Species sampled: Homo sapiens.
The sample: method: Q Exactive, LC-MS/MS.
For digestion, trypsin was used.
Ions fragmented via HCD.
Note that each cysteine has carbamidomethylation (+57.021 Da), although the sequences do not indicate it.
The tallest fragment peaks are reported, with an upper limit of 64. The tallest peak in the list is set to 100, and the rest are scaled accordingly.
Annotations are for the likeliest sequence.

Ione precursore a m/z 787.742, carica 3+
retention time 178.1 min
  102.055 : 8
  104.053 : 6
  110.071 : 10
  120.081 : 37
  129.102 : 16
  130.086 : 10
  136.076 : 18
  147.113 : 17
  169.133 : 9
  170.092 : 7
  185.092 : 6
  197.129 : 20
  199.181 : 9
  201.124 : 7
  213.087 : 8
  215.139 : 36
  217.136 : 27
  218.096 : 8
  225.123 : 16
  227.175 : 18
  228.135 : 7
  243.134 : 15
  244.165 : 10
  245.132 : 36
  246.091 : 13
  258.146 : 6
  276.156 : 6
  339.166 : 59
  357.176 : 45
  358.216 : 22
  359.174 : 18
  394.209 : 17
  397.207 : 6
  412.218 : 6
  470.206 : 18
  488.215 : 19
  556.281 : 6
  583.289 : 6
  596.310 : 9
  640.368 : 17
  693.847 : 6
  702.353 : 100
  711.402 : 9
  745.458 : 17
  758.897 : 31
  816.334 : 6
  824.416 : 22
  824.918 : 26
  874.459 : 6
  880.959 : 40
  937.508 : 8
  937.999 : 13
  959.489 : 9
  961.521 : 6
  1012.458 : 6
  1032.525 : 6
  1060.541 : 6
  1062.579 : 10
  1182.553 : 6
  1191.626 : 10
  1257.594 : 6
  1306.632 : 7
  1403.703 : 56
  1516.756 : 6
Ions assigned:
ion	m/z
a1	102.055
imm. M	104.053
y1-H2O	129.102
y1-NH3	130.086
y1	147.113
int PD-CO	185.092
int II-CO	199.181
int TV	201.124
int PD	213.087
a2	215.139
int MI-CO	217.136
int NM-CO	218.096
b2-H2O	225.123
int II	227.175
int LN	228.135
b2	243.134
int MI	245.132
int NM	246.091
y2-H2O	258.146
y2	276.156
b3-H2O	339.166
b3	357.176
int MII	358.216
int LNM	359.174
b4-H2O	470.206
b4	488.215
b5-H2O	583.289
y10^2	596.310
y12-NH3^2	693.847
y12^2	702.353
y6	745.458
y13^2	758.897
y14^2	824.416
y14^2 iso1	824.918
y15^2	880.959
y16^2	937.508
y8	961.521
y9	1062.579
y10	1191.626
y11	1306.632
y12	1403.703
Peptide matches:
1. ELNMIIMLPDETTDLRTVEK, probability 0.99
Modified residues: none
Theoretical neutral mass: 2360.1967 Da
Cleavages seen: 14 of 19
Source protein: Serpin B6 (SERPINB6, P35237)
Taxon: Homo sapiens